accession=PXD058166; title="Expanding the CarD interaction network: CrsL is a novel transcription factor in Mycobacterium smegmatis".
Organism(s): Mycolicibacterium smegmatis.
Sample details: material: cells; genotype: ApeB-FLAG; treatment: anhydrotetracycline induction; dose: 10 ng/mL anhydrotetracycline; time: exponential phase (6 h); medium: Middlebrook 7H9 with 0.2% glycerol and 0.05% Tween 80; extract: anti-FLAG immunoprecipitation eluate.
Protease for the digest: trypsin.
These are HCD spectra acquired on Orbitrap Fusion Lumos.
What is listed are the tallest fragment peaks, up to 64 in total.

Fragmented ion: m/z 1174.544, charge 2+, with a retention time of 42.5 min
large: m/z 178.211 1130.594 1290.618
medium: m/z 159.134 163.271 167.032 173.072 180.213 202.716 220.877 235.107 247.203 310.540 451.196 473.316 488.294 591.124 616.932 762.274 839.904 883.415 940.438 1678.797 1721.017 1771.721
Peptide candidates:
1. SFSFNSPYGAC(+57.02)PEC(+57.02)TGLGIRK (90%)
Molecular formula: C102H154N28O32S2; Bond coverage: 7 of 20; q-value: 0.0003; Source protein: UvrABC system protein A (uvrA, A0QYW4); Observed mass: 2347.073 Da
Peak annotations:
- y4, 473.316
- y10, 1130.594
- y11, 1290.618
- y15, 1678.797
- y15++, 839.904
- y16++, 883.415
- y17++, 940.438
- b2, 235.107
- b4-H2O, 451.196